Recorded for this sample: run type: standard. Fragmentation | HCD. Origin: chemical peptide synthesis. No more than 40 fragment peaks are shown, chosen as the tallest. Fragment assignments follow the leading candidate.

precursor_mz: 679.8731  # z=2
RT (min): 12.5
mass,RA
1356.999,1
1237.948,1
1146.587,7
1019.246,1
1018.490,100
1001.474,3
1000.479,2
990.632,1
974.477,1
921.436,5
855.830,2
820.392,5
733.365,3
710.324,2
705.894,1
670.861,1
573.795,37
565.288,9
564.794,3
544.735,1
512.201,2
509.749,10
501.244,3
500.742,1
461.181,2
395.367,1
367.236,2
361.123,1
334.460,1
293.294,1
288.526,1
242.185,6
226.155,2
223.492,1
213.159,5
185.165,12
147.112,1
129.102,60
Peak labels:
y7	733.365
y8	820.392
y9	921.436
y10	1018.490
y10²⁺	509.749
y11	1146.587
y11²⁺	573.795
b2	213.159
y10-H2O	1000.479
y10-NH3	1001.474
y10-H2O²⁺	500.742
y11-H2O²⁺	564.794
y11-NH3²⁺	565.288
a2	185.165
p-H2O²⁺	670.861
int KP	226.155
int IK	242.185
Match: VIKPTSSNTAQGR (high)
Modified residues: none | Elemental formula: C56H99N19O20 | Calculated monoisotopic mass: 1357.7314 Da | Error: +0.2 ppm | Cleavages seen: 5 of 12 | Precursor neutral mass: 1357.732 Da | Residues the ladder does not order: V1-I2, S7-R13